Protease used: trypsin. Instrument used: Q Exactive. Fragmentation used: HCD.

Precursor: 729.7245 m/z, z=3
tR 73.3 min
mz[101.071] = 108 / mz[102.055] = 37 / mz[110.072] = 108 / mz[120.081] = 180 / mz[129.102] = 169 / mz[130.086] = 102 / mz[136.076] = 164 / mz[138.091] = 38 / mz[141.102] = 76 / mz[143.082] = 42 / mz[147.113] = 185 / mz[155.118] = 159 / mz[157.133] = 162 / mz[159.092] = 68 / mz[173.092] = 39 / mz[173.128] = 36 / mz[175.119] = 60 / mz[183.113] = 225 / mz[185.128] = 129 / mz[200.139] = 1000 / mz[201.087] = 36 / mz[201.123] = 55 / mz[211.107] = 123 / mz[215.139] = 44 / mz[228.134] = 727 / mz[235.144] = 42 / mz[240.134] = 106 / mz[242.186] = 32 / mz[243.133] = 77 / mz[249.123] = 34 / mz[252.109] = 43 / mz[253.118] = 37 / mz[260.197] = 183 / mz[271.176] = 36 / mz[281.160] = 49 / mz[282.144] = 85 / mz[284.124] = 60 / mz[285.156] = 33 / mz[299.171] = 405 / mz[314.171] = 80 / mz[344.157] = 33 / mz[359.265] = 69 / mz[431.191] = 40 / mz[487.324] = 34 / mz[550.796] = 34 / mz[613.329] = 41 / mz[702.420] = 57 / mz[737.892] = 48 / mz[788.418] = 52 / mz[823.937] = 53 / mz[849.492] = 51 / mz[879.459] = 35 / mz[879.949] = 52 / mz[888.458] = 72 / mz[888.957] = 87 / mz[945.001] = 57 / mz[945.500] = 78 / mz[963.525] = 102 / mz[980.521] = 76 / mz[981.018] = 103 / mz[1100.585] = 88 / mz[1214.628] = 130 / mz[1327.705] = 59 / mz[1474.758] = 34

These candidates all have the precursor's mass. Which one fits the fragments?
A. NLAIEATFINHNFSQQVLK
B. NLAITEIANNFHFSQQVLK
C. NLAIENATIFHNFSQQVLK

The answer is A, NLAIEATFINHNFSQQVLK. Count of matched b and y ions: 18 for A, 11 for B and 15 for C.

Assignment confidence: confident, 99%
What each peak is:
imm Q	101.071
imm E	102.055
imm H	110.072
imm F	120.081
y1-H2O	129.102
y1-NH3	130.086
y1	147.113
internal LA-CO	157.133
internal AT	173.092
internal LA	185.128
a2	200.139
internal EA	201.087
b2-NH3	211.107
internal IE-CO	215.139
b2	228.134
y2-H2O	242.186
internal IE	243.133
internal TF	249.123
internal NH	252.109
y2	260.197
a3	271.176
b3-H2O	281.160
b3-NH3	282.144
b3	299.171
internal AIE	314.171
internal SQQ	344.157
y3	359.265
y4	487.324
y9^2+	550.796
y6	702.420
y12^2+	737.892
y13^2+	788.418
y14^2+	823.937
y15-H2O^2+	879.459
y15-NH3^2+	879.949
y15^2+	888.458
y15^2+ iso1	888.957
y16^2+	945.001
y16^2+ iso1	945.500
y8	963.525
y17^2+	980.521
y17^2+ iso1	981.018
y9	1100.585
y10	1214.628
y11	1327.705